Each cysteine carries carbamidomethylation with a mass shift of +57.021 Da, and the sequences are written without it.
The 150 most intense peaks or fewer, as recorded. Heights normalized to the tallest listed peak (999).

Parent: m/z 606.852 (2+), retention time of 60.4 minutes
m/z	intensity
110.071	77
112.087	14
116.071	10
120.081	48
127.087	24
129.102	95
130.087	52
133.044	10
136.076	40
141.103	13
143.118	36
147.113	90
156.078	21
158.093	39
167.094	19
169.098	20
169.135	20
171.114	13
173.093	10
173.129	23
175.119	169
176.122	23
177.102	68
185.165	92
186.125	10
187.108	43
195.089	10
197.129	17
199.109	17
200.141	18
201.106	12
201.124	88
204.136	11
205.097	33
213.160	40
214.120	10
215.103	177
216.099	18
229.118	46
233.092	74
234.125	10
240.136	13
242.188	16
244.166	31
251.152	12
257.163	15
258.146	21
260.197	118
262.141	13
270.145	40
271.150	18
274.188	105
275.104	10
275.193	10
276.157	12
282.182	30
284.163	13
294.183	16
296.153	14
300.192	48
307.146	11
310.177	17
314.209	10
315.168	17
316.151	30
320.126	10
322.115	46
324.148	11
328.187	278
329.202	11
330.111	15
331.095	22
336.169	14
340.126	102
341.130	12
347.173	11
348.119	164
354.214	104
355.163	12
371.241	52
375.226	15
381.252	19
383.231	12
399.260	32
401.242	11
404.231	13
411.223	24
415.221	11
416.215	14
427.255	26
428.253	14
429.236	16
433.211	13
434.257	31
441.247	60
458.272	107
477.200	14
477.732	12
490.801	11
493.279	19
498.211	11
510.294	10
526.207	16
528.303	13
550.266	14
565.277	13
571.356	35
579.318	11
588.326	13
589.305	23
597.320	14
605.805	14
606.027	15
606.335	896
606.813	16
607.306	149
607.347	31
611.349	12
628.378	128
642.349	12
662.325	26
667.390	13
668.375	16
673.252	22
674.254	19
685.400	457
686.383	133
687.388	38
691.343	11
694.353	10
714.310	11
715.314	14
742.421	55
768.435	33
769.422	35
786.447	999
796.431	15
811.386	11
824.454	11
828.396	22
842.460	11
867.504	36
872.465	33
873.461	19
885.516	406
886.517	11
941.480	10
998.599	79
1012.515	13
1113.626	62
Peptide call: VDIVTGGISPVR (prob. 0.99)
PTMs: none
Elemental formula: C53H93N15O17
Bonds covered: 11 of 11
Organism: Homo sapiens
Precursor neutral mass: 1211.689 Da
Identified fragments:
mz,ion
112.087,R-NH3 immonium
143.118,GI-CO internal
158.093,y1-NH3+
169.135,PV-CO internal
171.114,GI internal
173.129,VT-CO internal
175.119,y1+
176.122,y1+ iso1
185.165,IV-CO internal
187.108,a2+
197.129,PV internal
201.124,VT internal
213.160,IV internal
215.103,b2+
216.099,TGG internal
229.118,DI internal
240.136,VTG-H2O internal
257.163,y2-NH3+
258.146,VTG internal
274.188,y2+
275.193,y2+ iso1
284.163,SPV internal
300.192,a3+
310.177,b3-H2O+
314.209,IVT internal
315.168,VTGG internal
328.187,b3+
354.214,y3-NH3+
371.241,y3+
399.260,a4+
427.255,b4+
429.236,DIVT internal
434.257,y9-H2O++
441.247,y4-NH3+
458.272,y4+
490.801,y10-H2O++
510.294,b5-H2O+
528.303,b5+
571.356,y5+
611.349,y6-NH3+
628.378,y6+
642.349,b7+
667.390,y7-H2O+
668.375,y7-NH3+
685.400,y7+
768.435,y8-H2O+
769.422,y8-NH3+
786.447,y8+
824.454,b9-H2O+
842.460,b9+
867.504,y9-H2O+
885.516,y9+
886.517,y9+ iso1
998.599,y10+
1113.626,y11+

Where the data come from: Material from Homo sapiens was analysed. Sample conditions: clinical group: histologically normal; time: fetal; material: placenta; extract: basic reversed-phase peptide fractionation; method: basic reversed-phase fractionation, LTQ Orbitrap Elite; fraction: 20. Fragmentation technique: HCD.